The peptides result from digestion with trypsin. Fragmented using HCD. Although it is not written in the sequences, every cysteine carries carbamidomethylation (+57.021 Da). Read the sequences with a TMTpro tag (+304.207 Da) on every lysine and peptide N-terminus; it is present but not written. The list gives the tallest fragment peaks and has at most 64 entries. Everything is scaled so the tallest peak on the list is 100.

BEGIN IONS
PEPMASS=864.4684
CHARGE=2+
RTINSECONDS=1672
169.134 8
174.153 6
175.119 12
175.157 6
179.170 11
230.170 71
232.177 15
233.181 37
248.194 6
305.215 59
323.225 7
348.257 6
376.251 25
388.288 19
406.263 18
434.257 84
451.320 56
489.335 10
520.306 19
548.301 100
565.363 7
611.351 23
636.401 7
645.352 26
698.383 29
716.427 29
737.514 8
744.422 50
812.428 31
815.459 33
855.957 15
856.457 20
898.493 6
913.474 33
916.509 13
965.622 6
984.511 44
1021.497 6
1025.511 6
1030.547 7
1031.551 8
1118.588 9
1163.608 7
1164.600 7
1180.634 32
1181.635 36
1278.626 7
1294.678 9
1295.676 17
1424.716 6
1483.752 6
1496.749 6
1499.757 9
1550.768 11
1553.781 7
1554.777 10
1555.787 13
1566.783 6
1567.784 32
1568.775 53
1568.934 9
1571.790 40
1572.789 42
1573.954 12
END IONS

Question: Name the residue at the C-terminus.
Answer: K = lysine.

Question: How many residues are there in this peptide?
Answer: It has 10 residues.

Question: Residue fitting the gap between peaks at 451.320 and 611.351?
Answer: Peak-to-peak difference 160.031; matches cysteine (C) with carbamidomethylation, residue mass 160.031.

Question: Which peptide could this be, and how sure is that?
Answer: ENPVATNSCK
Assignment confidence: almost certain, 99%

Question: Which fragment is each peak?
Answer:
tag ion: 305.215
a1: 406.263
b1: 434.257
y1: 451.320
a2: 520.306
b2: 548.301
y2: 611.351
b3: 645.352
y3: 698.383
a4: 716.427
b4: 744.422
y4: 812.428
b5: 815.459
p-NH3 2+: 855.957
p-NH3 2+ iso1: 856.457
b6-H2O: 898.493
y5: 913.474
b6: 916.509
y6: 984.511
b7: 1030.547
b7 iso1: 1031.551
y8-NH3: 1163.608
y8: 1180.634
y8 iso1: 1181.635
y9: 1294.678

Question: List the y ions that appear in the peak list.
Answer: y1, y2, y3, y4, y5, y6, y8 and y9.